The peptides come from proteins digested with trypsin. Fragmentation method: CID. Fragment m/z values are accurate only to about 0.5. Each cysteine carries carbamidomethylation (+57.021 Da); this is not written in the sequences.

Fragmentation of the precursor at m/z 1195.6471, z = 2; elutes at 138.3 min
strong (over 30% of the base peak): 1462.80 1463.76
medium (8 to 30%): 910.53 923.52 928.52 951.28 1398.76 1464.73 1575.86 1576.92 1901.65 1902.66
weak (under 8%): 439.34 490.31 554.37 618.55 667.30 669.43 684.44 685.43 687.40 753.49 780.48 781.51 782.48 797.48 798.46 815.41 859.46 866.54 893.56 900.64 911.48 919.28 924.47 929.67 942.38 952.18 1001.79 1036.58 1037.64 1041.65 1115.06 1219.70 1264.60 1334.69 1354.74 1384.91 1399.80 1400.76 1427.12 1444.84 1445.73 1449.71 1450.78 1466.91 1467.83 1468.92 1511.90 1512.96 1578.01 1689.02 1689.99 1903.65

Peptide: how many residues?
Residues: 21.

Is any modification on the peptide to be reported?
Reportable modification: yes; oxidation on M16.

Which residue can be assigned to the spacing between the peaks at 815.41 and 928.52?
The interval measures 113.11 and matches leucine or isoleucine (L/I), residue mass 113.08.

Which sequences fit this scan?
IQFTPDLLPTDLIGTM[Oxidation]IFNPK - 99%

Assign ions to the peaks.
490.31 is b4; 618.55 is y5; 684.44 is b6-H2O; 685.43 is b6-NH3; 797.48 is b7-H2O; 815.41 is b7; 866.54 is y7; 900.64 is a8; 910.53 is b8-H2O; 923.52 is y8; 924.47 is y8 M+1; 928.52 is b8; 929.67 is b8 M+1; 951.28 is y17++; 1001.79 is y18++; 1036.58 is y9; 1037.64 is y9 M+1; 1264.60 is y11; 1354.74 is b12; 1444.84 is y13-H2O; 1462.80 is y13; 1463.76 is y13 M+1; 1467.83 is b13; 1468.92 is b13 M+1; 1575.86 is y14; 1576.92 is y14 M+1; 1689.02 is y15; 1689.99 is y15 M+1

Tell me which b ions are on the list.
b4, b7, b8, b12 and b13.

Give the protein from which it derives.
ATPase (B9G79_05365, A0A1Z3ND71, Bdellovibrio bacteriovorus), residues 73 to 93 (not unique: other genes encoding it, 3).

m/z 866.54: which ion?
The ion at m/z 866.54 is y7, corresponding to the last 7 residues (TMIFNPK), charge 1+.